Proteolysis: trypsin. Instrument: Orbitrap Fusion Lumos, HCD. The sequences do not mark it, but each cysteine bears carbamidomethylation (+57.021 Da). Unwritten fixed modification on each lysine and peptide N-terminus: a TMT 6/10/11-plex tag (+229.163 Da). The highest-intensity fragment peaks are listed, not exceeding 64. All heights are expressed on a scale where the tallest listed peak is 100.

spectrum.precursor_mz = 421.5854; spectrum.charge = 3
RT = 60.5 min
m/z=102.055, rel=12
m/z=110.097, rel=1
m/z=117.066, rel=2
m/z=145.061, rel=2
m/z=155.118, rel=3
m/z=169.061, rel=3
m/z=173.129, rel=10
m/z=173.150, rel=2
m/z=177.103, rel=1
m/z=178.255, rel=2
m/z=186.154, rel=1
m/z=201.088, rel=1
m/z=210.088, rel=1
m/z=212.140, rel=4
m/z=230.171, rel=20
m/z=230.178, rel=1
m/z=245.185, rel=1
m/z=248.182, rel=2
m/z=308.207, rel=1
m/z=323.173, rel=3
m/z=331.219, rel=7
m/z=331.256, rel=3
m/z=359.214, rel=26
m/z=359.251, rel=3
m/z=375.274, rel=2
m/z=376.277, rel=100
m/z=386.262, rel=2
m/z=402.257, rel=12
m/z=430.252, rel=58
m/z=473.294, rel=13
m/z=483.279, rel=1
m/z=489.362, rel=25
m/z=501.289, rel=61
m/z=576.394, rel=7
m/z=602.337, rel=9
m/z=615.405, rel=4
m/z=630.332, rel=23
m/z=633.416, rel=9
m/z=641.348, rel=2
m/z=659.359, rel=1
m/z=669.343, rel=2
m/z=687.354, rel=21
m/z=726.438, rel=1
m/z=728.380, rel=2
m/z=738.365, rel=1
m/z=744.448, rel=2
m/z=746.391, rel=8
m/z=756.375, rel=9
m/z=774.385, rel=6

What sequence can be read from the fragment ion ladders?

Precursor record: m/z 421.5854 | charge 3+ | neutral mass 1261.734 Da.

y-ion ladder, read starting at the C-terminus, from H2O plus a proton (19.018):
y1 376.277: +357.259 = K(+229.16)
y2 489.362: +113.085 = L/I
y3 576.394: +87.032 = S
y4 633.416: +57.022 = G
Interval from the last y ion to the full peptide (MH+): 629.33 = an unread stretch

b series, reading in from the N-terminus, initial value a proton (1.007):
b1 359.214: +358.207 = E with the terminal +229.16
b2 430.252: +71.038 = A
b3 501.289: +71.037 = A
b4 630.332: +129.043 = E
b5 687.354: +57.022 = G
b6 774.385: +87.031 = S
From the last b ion to the whole peptide (MH+, less water): 470.35 = a gap that could be K(+229.16) + L/I

The spectrum is assigned to EAAEGSLK, calculated mass 1261.728 Da. The masses do not tell L from I, so that choice is not read from the ladders.

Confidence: secure, 99%
Ions assigned:
102.055 → imm. E
117.066 → internal GS-CO
145.061 → internal GS
201.088 → internal AE
230.171 → tag ion
245.185 → y2++
308.207 → y4-H2O++
331.219 → a1
359.214 → b1
359.251 → y1-NH3
376.277 → y1
402.257 → a2
430.252 → b2
473.294 → a3
483.279 → b3-H2O
489.362 → y2
501.289 → b3
576.394 → y3
602.337 → a4
615.405 → y4-H2O
630.332 → b4
633.416 → y4
659.359 → a5
669.343 → b5-H2O
687.354 → b5
744.448 → y5-H2O
746.391 → a6
756.375 → b6-H2O
774.385 → b6